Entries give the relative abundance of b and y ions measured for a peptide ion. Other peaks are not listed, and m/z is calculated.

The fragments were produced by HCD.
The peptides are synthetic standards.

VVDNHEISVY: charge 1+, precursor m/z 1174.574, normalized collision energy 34
<pre>
m_z: 182.081; i: 1; assignment: y1
m_z: 199.144; i: 6; assignment: b2
m_z: 281.150; i: 1; assignment: y2
m_z: 314.171; i: 4; assignment: b3
m_z: 428.214; i: 7; assignment: b4
m_z: 565.273; i: 61; assignment: b5
m_z: 694.315; i: 100; assignment: b6
m_z: 747.367; i: 3; assignment: y6
m_z: 807.400; i: 19; assignment: b7
m_z: 894.432; i: 8; assignment: b8
m_z: 993.500; i: 2; assignment: b9
</pre>

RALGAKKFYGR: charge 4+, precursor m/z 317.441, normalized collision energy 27
<pre>
m_z: 116.574; i: 1; assignment: y2++
m_z: 175.119; i: 6; assignment: y1
m_z: 198.106; i: 1; assignment: y3++
m_z: 199.629; i: 1; assignment: b4++
m_z: 228.146; i: 100; assignment: b2
m_z: 232.140; i: 33; assignment: y2
m_z: 271.640; i: 1; assignment: y4++
m_z: 290.505; i: 6; assignment: y7+++
m_z: 291.520; i: 1; assignment: b8+++
m_z: 309.512; i: 11; assignment: y8+++
m_z: 335.687; i: 6; assignment: y5++
m_z: 341.230; i: 10; assignment: b3
m_z: 345.875; i: 1; assignment: b9+++
m_z: 347.206; i: 1; assignment: y9+++
m_z: 363.243; i: 4; assignment: b7++
m_z: 370.885; i: 1; assignment: y10+++
m_z: 395.204; i: 37; assignment: y3
m_z: 398.251; i: 21; assignment: b4
m_z: 399.735; i: 21; assignment: y6++
m_z: 435.253; i: 10; assignment: y7++
m_z: 436.777; i: 5; assignment: b8++
m_z: 463.764; i: 53; assignment: y8++
m_z: 469.288; i: 5; assignment: b5
m_z: 520.306; i: 2; assignment: y9++
m_z: 542.272; i: 53; assignment: y4
m_z: 555.825; i: 1; assignment: y10++
m_z: 597.383; i: 7; assignment: b6
m_z: 670.367; i: 45; assignment: y5
m_z: 798.462; i: 3; assignment: y6
</pre>

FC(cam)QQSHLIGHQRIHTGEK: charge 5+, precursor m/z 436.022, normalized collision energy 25
<pre>
m_z: 147.113; i: 44; assignment: y1
m_z: 217.616; i: 7; assignment: y4++
m_z: 308.106; i: 67; assignment: b2
m_z: 333.177; i: 26; assignment: y3
m_z: 369.200; i: 16; assignment: y9+++
m_z: 394.661; i: 12; assignment: b6++
m_z: 403.526; i: 13; assignment: b10+++
m_z: 420.738; i: 9; assignment: y7++
m_z: 425.902; i: 21; assignment: y11+++
m_z: 434.225; i: 33; assignment: y4
m_z: 463.597; i: 48; assignment: y12+++
m_z: 484.767; i: 46; assignment: y8++
m_z: 509.283; i: 46; assignment: y13+++
m_z: 538.294; i: 46; assignment: y14+++
m_z: 553.297; i: 19; assignment: y9++
m_z: 580.980; i: 38; assignment: y15+++
m_z: 581.807; i: 100; assignment: y10++
m_z: 634.316; i: 17; assignment: b16+++
m_z: 638.349; i: 70; assignment: y11++
m_z: 694.891; i: 36; assignment: y12++
</pre>

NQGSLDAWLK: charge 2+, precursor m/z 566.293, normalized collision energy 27
<pre>
m_z: 147.113; i: 9; assignment: y1
m_z: 243.109; i: 40; assignment: b2
m_z: 260.197; i: 9; assignment: y2
m_z: 300.130; i: 4; assignment: b3
m_z: 373.216; i: 1; assignment: y6++
m_z: 387.162; i: 2; assignment: b4
m_z: 446.276; i: 6; assignment: y3
m_z: 509.272; i: 4; assignment: y9++
m_z: 517.313; i: 11; assignment: y4
m_z: 632.340; i: 19; assignment: y5
m_z: 745.424; i: 13; assignment: y6
m_z: 832.456; i: 14; assignment: y7
m_z: 889.478; i: 100; assignment: y8
m_z: 1017.536; i: 1; assignment: y9
</pre>

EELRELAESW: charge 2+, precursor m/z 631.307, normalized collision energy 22
<pre>
m_z: 205.097; i: 62; assignment: y1
m_z: 259.092; i: 5; assignment: b2
m_z: 292.129; i: 100; assignment: y2
m_z: 372.177; i: 1; assignment: b3
m_z: 421.172; i: 11; assignment: y3
m_z: 421.224; i: 1; assignment: b7++
m_z: 485.746; i: 9; assignment: b8++
m_z: 492.209; i: 10; assignment: y4
m_z: 502.264; i: 1; assignment: y8++
m_z: 528.278; i: 3; assignment: b4
m_z: 529.262; i: 13; assignment: b9++
m_z: 605.293; i: 2; assignment: y5
m_z: 657.320; i: 2; assignment: b5
m_z: 734.336; i: 1; assignment: y6
m_z: 770.404; i: 21; assignment: b6
m_z: 841.441; i: 29; assignment: b7
m_z: 890.437; i: 3; assignment: y7
m_z: 970.484; i: 83; assignment: b8
m_z: 1003.521; i: 7; assignment: y8
m_z: 1057.516; i: 64; assignment: b9
m_z: 1132.563; i: 1; assignment: y9
</pre>

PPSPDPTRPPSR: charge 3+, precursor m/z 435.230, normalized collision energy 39
<pre>
m_z: 175.119; i: 45; assignment: y1
m_z: 195.113; i: 5; assignment: b2
m_z: 282.145; i: 3; assignment: b3
m_z: 359.204; i: 2; assignment: y3
m_z: 405.733; i: 100; assignment: y7++
m_z: 456.257; i: 18; assignment: y4
m_z: 463.246; i: 6; assignment: y8++
m_z: 494.225; i: 6; assignment: b5
m_z: 511.773; i: 19; assignment: y9++
m_z: 555.289; i: 20; assignment: y10++
m_z: 603.815; i: 18; assignment: y11++
m_z: 810.458; i: 3; assignment: y7
</pre>

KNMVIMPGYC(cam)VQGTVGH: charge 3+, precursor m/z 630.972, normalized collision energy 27
<pre>
m_z: 156.077; i: 100; assignment: y1
m_z: 213.098; i: 47; assignment: y2
m_z: 299.651; i: 9; assignment: y6++
m_z: 312.167; i: 18; assignment: y3
m_z: 349.185; i: 8; assignment: y7++
m_z: 374.186; i: 6; assignment: b3
m_z: 413.214; i: 11; assignment: y4
m_z: 429.200; i: 12; assignment: y8++
m_z: 470.236; i: 72; assignment: y5
m_z: 473.254; i: 18; assignment: b4
m_z: 510.732; i: 9; assignment: y9++
m_z: 517.762; i: 5; assignment: b9++
m_z: 586.338; i: 56; assignment: b5
m_z: 587.769; i: 91; assignment: y11++
m_z: 597.777; i: 10; assignment: b10++
m_z: 598.294; i: 39; assignment: y6
m_z: 653.289; i: 28; assignment: y12++
m_z: 697.363; i: 53; assignment: y7
m_z: 717.379; i: 94; assignment: b6
m_z: 857.393; i: 43; assignment: y8
m_z: 871.453; i: 41; assignment: b8
m_z: 1020.457; i: 7; assignment: y9
m_z: 1034.516; i: 35; assignment: b9
m_z: 1077.478; i: 16; assignment: y10
m_z: 1174.531; i: 11; assignment: y11
m_z: 1194.547; i: 10; assignment: b10
</pre>

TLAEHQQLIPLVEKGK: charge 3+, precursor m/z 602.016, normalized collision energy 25
<pre>
m_z: 147.113; i: 1; assignment: y1
m_z: 215.139; i: 8; assignment: b2
m_z: 332.229; i: 1; assignment: y3
m_z: 385.742; i: 53; assignment: y7++
m_z: 404.701; i: 9; assignment: b7++
m_z: 442.284; i: 1; assignment: y8++
m_z: 461.243; i: 34; assignment: b8++
m_z: 517.785; i: 13; assignment: b9++
m_z: 560.340; i: 5; assignment: y5
m_z: 673.424; i: 4; assignment: y6
m_z: 770.477; i: 100; assignment: y7
m_z: 795.454; i: 32; assignment: y14++
m_z: 808.395; i: 11; assignment: b7
m_z: 851.996; i: 1; assignment: y15++
m_z: 883.561; i: 2; assignment: y8
m_z: 921.479; i: 42; assignment: b8
m_z: 1034.563; i: 23; assignment: b9
</pre>